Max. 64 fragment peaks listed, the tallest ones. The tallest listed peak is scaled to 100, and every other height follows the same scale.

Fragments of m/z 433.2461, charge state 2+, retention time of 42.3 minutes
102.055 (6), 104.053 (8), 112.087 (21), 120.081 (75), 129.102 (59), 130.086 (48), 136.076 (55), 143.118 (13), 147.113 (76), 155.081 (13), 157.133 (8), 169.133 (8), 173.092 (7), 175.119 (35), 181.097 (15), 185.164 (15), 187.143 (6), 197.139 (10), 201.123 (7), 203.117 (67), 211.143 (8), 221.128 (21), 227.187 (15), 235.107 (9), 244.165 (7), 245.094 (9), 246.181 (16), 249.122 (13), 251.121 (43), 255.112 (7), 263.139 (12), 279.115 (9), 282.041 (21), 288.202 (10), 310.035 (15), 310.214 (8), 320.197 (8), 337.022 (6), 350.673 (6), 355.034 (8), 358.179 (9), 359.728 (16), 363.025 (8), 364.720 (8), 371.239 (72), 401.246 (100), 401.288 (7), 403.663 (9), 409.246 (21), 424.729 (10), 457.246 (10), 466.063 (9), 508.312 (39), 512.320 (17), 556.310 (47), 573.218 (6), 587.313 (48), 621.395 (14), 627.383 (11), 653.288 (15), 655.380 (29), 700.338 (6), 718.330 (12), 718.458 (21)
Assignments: 147.11 y1, 246.18 y2, 409.25 y3, 508.31 y4, 621.40 y5, 359.73 y6^2, 245.09 b2, 358.18 b3, 457.25 b4, 129.10 y1-H2O, 130.09 y1-NH3, 181.10 b2-CH4SO, 556.31 b5-CH4SO, 655.38 b6-CH4SO, 401.25 precursor-CH4SO^2, 424.73 precursor-NH3^2, 310.21 int. PLV, 104.05 Imm-M, 136.08 Imm-Y
Possible sequences:
1. M[+15.9949]PLVYVK: confident
PTMs: oxidation on M1; Molecular formula: C41H68N8O10S; Calculated mass: 864.4779 Da; Precursor error: -0.3 ppm; Matched intensity: 44%; Cleavages seen: 6 of 6; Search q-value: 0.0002

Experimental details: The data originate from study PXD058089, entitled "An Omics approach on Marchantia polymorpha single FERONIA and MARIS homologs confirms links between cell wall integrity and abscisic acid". This one is from Marchantia polymorpha. Digested with trypsin. The spectra come from Q Exactive Plus, and fragmentation was by HCD.